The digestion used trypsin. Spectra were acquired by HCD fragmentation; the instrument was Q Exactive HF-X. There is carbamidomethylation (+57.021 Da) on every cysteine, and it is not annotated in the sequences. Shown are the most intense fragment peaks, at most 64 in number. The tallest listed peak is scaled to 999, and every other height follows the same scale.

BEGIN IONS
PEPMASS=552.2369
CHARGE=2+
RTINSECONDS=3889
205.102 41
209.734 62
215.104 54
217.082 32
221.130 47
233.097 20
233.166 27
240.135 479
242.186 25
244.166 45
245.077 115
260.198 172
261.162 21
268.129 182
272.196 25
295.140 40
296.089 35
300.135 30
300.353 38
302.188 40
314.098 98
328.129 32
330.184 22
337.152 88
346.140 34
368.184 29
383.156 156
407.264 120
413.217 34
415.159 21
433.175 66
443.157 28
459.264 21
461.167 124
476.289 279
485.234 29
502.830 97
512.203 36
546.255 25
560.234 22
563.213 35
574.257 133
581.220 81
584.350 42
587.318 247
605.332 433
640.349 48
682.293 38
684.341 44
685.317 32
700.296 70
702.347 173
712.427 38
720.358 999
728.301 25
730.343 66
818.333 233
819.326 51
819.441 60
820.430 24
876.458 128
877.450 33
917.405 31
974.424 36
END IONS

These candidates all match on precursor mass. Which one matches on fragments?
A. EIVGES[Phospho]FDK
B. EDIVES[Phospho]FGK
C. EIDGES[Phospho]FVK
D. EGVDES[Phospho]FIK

D fits best. Totals of matched b and y ions: 1 for A, 2 for B, 1 for C and 6 for D.

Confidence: 0.99
Fragment annotation:
| m/z | ion |
|---|---|
| 260.198 | y2 +IK |
| 407.264 | y3 +F |
| 574.257 | y4 +S[Phospho] |
| 818.333 | y6 +DE |
| 917.405 | y7 +V |
| 974.424 | y8 +G |
| 242.186 | y2-H2O |
| 476.289 | y4-H3PO4 |
| 605.332 | y5-H3PO4 |
| 720.358 | y6-H3PO4 |
| 876.458 | y8-H3PO4 |
| 268.129 | b3-H2O |
| 383.156 | b4-H2O |
| 512.203 | b5-H2O |
| 215.104 | int(VD) |
| 217.082 | int(DE-CO) |
| 233.166 | int(FI-CO) |
| 245.077 | int(DE) |
| 261.162 | int(FI) |